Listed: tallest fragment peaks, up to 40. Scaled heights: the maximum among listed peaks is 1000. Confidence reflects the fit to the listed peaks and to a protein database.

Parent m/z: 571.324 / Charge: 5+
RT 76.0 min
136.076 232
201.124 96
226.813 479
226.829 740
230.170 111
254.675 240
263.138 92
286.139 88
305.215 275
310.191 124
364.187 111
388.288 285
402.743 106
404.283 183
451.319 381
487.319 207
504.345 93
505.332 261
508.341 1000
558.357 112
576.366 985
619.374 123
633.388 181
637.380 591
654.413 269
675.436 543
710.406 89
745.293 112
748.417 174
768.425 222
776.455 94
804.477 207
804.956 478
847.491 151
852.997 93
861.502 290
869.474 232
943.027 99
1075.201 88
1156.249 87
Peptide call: (+304.21)-VTAVEAK(+304.21)EDGIYVTMEGK(+304.21) 0.99
Molecular formula: C108[13C]21H213N23[15N]6O39S; Calculated mass: 2851.5823 Da; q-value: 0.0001; Precursor neutral mass: 2851.584 Da
Assignments: y2 at 508.341, b3 at 576.366, y3 at 637.380, b4 at 675.436, b10++ at 804.956, y1 at 451.319, b11++ at 861.502, cleaved tag at 305.215, b7++ at 654.413, b2 at 505.332, y2++ at 254.675, y5 at 869.474, Y immonium at 136.076, y4 at 768.425, b2-H2O at 487.319, b5 at 804.477, b1 at 404.283, int. EAK(+304.21) at 633.388, int. AK(+304.21)ED at 748.417, y3-H2O++ at 310.191, y3-H2O at 619.374, b3-H2O at 558.357, int. YVT at 364.187, b12++ at 943.027, int. VT at 201.124, b9++ at 776.455, int. AK(+304.21) at 504.345, b11-NH3++ at 852.997, int. YV at 263.138, int. DGI at 286.139

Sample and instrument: The protein sample was treated with trypsin for digestion. Tandem mass spectra were obtained on Orbitrap Fusion Lumos.